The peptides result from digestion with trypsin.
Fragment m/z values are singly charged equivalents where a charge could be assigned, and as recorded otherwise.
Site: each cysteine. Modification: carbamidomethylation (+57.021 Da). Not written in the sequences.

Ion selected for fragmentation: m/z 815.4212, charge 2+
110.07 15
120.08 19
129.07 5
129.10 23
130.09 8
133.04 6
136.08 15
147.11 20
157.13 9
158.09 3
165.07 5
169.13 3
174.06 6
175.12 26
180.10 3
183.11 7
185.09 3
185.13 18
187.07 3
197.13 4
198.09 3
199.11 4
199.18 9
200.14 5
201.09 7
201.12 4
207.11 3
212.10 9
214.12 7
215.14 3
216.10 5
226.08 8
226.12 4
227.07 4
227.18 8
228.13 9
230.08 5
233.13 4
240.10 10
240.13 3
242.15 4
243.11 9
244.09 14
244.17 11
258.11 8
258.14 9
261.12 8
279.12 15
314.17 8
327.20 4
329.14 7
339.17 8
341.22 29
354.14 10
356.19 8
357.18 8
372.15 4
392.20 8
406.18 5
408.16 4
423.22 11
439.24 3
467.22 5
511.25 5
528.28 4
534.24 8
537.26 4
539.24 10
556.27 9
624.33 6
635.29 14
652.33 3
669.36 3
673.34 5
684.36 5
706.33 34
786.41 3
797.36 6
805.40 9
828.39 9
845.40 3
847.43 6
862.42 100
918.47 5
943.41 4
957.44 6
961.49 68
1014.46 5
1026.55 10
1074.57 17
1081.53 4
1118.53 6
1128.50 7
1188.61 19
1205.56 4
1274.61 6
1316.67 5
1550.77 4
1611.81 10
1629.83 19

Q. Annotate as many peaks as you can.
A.
  175.12 y1
  406.18 y3
  534.24 y5
  635.29 y6
  706.33 y7
  805.40 y8
  862.42 y9
  961.49 y10
  1074.57 y11
  1188.61 y12
  1316.67 y13
  185.13 b2
  314.17 b3
  556.27 b5
  669.36 b6
  158.09 y1-NH3
  845.40 y9-NH3
  539.24 b5-NH3
  652.33 b6-NH3
  157.13 a2
  1629.83 precursor
  228.13 int. GVA
  327.20 int. NLV
  329.14 int. AEQ
  354.14 int. EQN-H2O
  356.19 int. QNL
  372.15 int. EQN
  133.04 imm. C(cam)

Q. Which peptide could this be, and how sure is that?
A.
- IAEQNLVGVATGAACR, almost certain

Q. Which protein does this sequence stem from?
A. transketolase (LOC118277790, A0A9R0EQN3, Spodoptera frugiperda), residues 364 to 379 (not unique: other genes encoding it, 3).

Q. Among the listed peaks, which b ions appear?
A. b2, b3, b5 and b6.

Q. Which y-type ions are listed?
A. y1, y3, y5, y6, y7, y8, y9, y10, y11, y12 and y13.